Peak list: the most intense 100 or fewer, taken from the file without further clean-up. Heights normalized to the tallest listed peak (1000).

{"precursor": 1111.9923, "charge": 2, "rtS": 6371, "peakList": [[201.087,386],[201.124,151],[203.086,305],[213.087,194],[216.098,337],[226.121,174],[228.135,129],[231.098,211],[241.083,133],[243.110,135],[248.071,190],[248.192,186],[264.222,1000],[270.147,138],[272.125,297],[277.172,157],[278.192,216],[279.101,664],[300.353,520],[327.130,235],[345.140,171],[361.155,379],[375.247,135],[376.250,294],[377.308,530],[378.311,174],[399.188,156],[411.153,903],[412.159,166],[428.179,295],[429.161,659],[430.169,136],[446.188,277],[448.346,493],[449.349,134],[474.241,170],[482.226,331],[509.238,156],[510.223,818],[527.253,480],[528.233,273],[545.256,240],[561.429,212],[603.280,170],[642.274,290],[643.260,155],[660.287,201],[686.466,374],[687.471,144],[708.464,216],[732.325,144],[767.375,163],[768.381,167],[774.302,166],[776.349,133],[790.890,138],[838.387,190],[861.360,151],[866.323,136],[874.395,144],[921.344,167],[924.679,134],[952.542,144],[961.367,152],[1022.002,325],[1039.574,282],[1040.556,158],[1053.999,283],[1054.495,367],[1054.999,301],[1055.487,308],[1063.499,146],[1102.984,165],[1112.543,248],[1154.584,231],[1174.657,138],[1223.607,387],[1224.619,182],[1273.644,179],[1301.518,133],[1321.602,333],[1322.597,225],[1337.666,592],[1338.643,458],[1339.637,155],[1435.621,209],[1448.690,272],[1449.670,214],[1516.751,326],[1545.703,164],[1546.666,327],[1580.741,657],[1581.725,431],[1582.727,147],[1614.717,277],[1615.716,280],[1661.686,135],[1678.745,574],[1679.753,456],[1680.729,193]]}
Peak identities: 264.222 -> y2 | 377.308 -> y3 | 448.346 -> y4 | 561.429 -> y5 | 708.464 -> y6 | 952.542 -> y8 | 1039.574 -> y9 | 1154.584 -> y10 | 1321.602 -> y11 | 1435.621 -> y12 | 1678.745 -> y14 | 216.098 -> b2 | 345.140 -> b3 | 446.188 -> b4 | 545.256 -> b5 | 660.287 -> b6 | 1223.607 -> y11-H3PO4 | 1337.666 -> y12-H3PO4 | 1545.703 -> y13-H2O | 1546.666 -> y13-NH3 | 1580.741 -> y14-H3PO4 | 1614.717 -> y14-CH4SO | 1661.686 -> y14-NH3 | 790.890 -> y14-H3PO4++ | 327.130 -> b3-H2O | 428.179 -> b4-H2O | 429.161 -> b4-NH3 | 527.253 -> b5-H2O | 528.233 -> b5-NH3 | 642.274 -> b6-H2O | 643.260 -> b6-NH3 | 1102.984 -> p-H2O++ | 201.124 -> TV internal | 213.087 -> ET-H2O internal | 231.098 -> ET internal | 243.110 -> QN internal | 378.311 -> y3 M+1 | 430.169 -> b4-NH3 M+1 | 449.349 -> y4 M+1 | 1224.619 -> y11-H3PO4 M+1 | 1322.597 -> y11 M+1 | 1615.716 -> y14-CH4SO M+1 | 1679.753 -> y14 M+1
First choice: QSETVDQNS(+79.97)DSDEM(+15.99)LAILK(+4.03), 95%
Elemental formula: C86H140[2H]4N23O41PS | Theoretical neutral mass: 2221.9599 Da | Precursor mass error: +4.5 ppm | Cleavages seen: 15 of 18 | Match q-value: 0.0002 | Protein match: Transcriptional regulator ATRX (ATRX, P46100) | Protein positions: 721-739 | Observed mass: 2221.970 Da | Order not fixed by the main ion series: Q1-S2, D12-E13, L18-K19

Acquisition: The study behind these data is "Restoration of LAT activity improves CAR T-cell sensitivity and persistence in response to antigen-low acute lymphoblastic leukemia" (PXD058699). The sample originates from Homo sapiens. Sample conditions: strain: Jurkat (CD22BBz CAR clone) co-incubated with NALM6; material: cells; time: 15 min co-incubation; extract: phosphopeptides (TiO2 and Fe-NTA enrichment); fraction: high pH fraction 6. Peptides were generated by digestion with trypsin. Fragmentation: HCD; instrument: Q Exactive HF-X.